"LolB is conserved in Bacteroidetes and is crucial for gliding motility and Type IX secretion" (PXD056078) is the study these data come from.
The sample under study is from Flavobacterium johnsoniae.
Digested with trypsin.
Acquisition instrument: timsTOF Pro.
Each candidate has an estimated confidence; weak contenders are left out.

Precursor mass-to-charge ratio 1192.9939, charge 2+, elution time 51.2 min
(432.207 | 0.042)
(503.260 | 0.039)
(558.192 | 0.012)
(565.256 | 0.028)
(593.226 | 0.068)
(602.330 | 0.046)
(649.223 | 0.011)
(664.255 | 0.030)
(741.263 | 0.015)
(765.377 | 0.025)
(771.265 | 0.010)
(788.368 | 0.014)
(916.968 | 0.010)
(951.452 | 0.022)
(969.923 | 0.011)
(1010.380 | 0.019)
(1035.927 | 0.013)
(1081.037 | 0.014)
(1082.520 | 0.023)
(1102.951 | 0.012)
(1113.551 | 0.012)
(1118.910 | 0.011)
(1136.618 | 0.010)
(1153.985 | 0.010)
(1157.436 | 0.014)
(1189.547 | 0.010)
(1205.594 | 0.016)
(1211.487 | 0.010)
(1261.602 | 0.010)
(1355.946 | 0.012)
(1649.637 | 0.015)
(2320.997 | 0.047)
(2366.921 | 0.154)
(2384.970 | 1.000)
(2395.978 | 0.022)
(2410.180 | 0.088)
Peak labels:
- 503.26: y4
- 593.23: b5
- 602.33: y5
- 664.26: b6
- 765.38: y6
- 951.45: y7
- 969.92: y15-NH3++
- 1035.93: y16++
- 1082.52: y8
- 2384.97: prec
Rank 1: AENDYATEDFM[+15.9949]MWYVAEQR - 0.85; else AENDYATEDFMM[+15.9949]WYVAEQR - 0.05
Too few site-determining ions to place the modification firmly.
Elemental formula: C104H145N25O36S2; Calculated monoisotopic mass: 2383.9725 Da; Error: +0.3 ppm; Matched intensity: 67%; Bond coverage: 8 of 18; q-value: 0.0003; Protein's organism: Flavobacterium johnsoniae; Residues the ladder does not order: A1-N3, D4-Y5, T7-M11, A16-R19